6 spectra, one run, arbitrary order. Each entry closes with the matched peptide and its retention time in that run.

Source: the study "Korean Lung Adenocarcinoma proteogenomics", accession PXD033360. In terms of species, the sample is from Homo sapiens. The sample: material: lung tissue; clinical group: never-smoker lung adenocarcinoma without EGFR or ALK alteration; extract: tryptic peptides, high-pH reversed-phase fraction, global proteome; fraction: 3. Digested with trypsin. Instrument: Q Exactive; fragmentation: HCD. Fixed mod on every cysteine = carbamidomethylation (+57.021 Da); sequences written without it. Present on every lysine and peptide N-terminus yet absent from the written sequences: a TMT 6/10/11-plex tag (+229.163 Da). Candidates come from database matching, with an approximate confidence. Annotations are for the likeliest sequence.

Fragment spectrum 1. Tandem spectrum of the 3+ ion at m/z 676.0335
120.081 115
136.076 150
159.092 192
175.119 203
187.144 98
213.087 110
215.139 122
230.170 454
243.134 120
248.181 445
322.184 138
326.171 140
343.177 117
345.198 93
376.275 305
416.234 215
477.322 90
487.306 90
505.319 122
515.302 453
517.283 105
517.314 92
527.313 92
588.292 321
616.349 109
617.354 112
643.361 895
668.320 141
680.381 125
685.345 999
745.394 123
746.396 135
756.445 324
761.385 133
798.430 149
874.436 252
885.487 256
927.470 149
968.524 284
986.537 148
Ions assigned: 175.119 y1 +R; 588.292 y5; 685.345 y6 +P; 343.177 y6(2+); 798.430 y7 +L; 927.470 y8 +E; 345.198 b1 +D; 416.234 b2 +A; 515.302 b3 +V; 643.361 b4 +Q; 756.445 b5 +L; 885.487 b6 +E; 986.537 b7 +T; 668.320 y6-NH3; 968.524 b7-H2O; 487.306 a3; 187.144 int. TL-CO; 215.139 int. TL; 243.134 int. LE; 230.170 cleaved tag
Best match: DAVQLETLELPPGCVR
Conf.: 0.99
tR = 152.9 min

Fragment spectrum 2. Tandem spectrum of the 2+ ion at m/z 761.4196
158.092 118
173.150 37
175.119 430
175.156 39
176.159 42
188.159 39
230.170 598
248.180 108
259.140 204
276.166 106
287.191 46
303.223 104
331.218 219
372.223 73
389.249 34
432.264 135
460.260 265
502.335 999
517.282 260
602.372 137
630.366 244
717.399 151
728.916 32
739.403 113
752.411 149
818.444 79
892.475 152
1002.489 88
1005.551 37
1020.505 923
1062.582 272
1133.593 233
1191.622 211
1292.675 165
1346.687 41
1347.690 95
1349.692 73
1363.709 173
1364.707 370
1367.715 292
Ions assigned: 175.119 y1 +R; 276.166 y2 +T; 389.249 y3 +I; 502.335 y4 +I; 892.475 y8; 1005.551 y9 +I; 1062.582 y10 +G; 1191.622 y11 +E; 331.218 b1 +T; 460.260 b2 +E; 517.282 b3 +G; 630.366 b4 +I; 717.399 b5 +S; 818.444 b6 +T; 1020.505 b8 +SD; 1133.593 b9 +I; 158.092 y1-NH3; 259.140 y2-NH3; 372.223 y3-NH3; 1002.489 b8-H2O; 303.223 a1; 432.264 a2; 602.372 a4; 752.411 precursor-H2O(2+); 230.170 cleaved tag
Best match: TEGISTSDIITR
Conf.: 0.99
tR = 121.8 min

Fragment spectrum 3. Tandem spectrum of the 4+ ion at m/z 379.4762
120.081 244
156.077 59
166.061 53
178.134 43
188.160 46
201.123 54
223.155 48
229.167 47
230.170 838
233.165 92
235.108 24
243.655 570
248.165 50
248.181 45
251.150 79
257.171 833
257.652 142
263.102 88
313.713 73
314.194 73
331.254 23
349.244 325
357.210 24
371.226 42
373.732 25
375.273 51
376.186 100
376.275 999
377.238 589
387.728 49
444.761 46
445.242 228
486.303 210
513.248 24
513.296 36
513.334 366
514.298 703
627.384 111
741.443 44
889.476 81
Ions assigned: 376.275 y1 +K; 513.334 y2 +H; 257.171 y2(2+); 313.713 y3(2+) +I; 741.443 y4 +D; 371.226 y4(2+); 444.761 y5(2+) +F; 377.238 b1 +F; 514.298 b2 +H; 257.652 b2(2+); 627.384 b3 +L; 314.194 b3(2+); 387.728 b4(2+) +F; 889.476 b5 +D; 445.242 b5(2+); 349.244 a1; 486.303 a2; 223.155 int. HL-CO; 235.108 int. FD-CO; 251.150 int. HL; 263.102 int. FD; 376.186 int. LFD; 513.248 int. HLFD; 120.081 imm F; 230.170 cleaved tag
Best match: FHLFDIHK
Conf.: 0.99
tR = 137.7 min

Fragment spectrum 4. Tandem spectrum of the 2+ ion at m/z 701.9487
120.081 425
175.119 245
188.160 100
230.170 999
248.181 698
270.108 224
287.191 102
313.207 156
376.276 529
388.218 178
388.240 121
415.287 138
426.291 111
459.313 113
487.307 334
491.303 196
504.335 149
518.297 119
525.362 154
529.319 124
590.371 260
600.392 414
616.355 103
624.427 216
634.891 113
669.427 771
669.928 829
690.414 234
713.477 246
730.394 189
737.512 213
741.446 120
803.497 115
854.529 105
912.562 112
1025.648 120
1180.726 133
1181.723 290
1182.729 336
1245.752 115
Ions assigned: 376.276 y1 +K; 504.335 y2 +Q; 690.414 y3 +W; 803.497 y4 +I; 287.191 b1 +G; 388.240 b2 +T; 487.307 b3 +V; 600.392 b4 +L; 713.477 b5 +I; 459.313 a3; 230.170 cleaved tag
Best match: GTVLIWQK
Conf.: 0.90
tR = 148.5 min

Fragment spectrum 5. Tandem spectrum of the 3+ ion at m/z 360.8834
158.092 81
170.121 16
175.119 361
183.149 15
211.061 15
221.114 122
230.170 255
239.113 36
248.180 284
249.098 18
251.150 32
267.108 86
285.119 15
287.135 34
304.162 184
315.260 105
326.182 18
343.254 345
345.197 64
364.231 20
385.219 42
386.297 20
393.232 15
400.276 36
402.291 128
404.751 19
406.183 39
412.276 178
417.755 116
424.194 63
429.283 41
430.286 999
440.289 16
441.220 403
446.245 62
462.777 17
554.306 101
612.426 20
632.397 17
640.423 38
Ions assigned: 175.119 y1 +R; 304.162 y2 +E; 441.220 y3 +H; 221.114 y3(2+); 554.306 y4 +L; 326.182 y5(2+) +P; 343.254 b1 +L; 430.286 b2 +S; 640.423 b4 +PL; 158.092 y1-NH3; 287.135 y2-NH3; 424.194 y3-NH3; 412.276 b2-H2O; 315.260 a1; 402.291 a2; 612.426 a4; 239.113 int. HE-CO; 249.098 int. HE-H2O; 251.150 int. LH; 267.108 int. HE; 230.170 cleaved tag
Best match: LSPLHER
Conf.: 0.99
tR = 82.7 min

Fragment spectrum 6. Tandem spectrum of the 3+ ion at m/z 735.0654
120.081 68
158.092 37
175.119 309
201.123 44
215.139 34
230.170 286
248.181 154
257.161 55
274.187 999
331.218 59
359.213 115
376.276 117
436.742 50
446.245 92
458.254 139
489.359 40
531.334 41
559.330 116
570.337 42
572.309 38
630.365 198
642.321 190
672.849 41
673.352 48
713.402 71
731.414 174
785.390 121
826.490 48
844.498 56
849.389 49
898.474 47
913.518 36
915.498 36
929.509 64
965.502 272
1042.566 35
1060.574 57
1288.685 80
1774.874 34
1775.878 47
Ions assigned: 175.119 y1 +R; 274.187 y2 +V; 915.498 y8; 458.254 y8(2+); 572.309 y10(2+) +LD; 359.213 b1 +E; 446.245 b2 +S; 559.330 b3 +L; 630.365 b4 +A; 731.414 b5 +T; 844.498 b6 +L; 1060.574 b8 +SE; 1288.685 b10 +LD; 965.502 b16(2+); 158.092 y1-NH3; 257.161 y2-NH3; 785.390 y7-NH3; 898.474 y8-NH3; 713.402 b5-H2O; 826.490 b6-H2O; 913.518 b7-H2O; 1042.566 b8-H2O; 331.218 a1; 531.334 a3; 201.123 int. SL; 215.139 int. TL; 230.170 cleaved tag
Best match: ESLATLSELDLGAERDVR
Conf.: 0.99
tR = 148.8 min